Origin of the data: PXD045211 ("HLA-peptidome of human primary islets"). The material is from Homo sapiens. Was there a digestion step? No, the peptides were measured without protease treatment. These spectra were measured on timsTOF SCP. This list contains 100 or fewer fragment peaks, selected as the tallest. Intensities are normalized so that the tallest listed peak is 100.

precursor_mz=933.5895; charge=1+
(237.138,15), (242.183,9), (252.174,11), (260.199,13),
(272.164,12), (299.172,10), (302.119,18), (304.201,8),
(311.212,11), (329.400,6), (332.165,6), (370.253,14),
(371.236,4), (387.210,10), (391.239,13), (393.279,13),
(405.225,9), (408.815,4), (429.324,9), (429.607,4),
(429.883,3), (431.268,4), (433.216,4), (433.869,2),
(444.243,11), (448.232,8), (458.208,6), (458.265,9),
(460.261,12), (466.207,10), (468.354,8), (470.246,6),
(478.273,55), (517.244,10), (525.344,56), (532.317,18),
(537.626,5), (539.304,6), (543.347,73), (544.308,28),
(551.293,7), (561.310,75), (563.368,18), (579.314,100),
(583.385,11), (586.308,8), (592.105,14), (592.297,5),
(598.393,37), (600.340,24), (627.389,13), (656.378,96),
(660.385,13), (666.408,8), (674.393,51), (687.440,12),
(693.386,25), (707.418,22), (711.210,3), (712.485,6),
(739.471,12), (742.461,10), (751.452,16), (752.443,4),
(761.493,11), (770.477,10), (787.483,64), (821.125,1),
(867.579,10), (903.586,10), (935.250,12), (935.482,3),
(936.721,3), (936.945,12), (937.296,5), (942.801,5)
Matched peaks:
579.314 y5
656.378 b6-H2O
561.310 y5-H2O
543.347 b5
787.483 b7
525.344 b5-H2O
478.273 y4
674.393 b6
707.418 y6
260.199 y2
391.239 y3
460.261 y4-H2O
242.183 y2-H2O
448.232 int. KTSM
332.165 int. SML
433.216 int. TSML
Best hit: LLKTSMLK 99%
Molecular formula: C42H80N10O11S | Calculated monoisotopic mass: 932.5729 Da | Share of listed intensity explained: 52% | Taxon: Homo sapiens | Observed mass: 932.582 Da | Residues the ladder does not order: none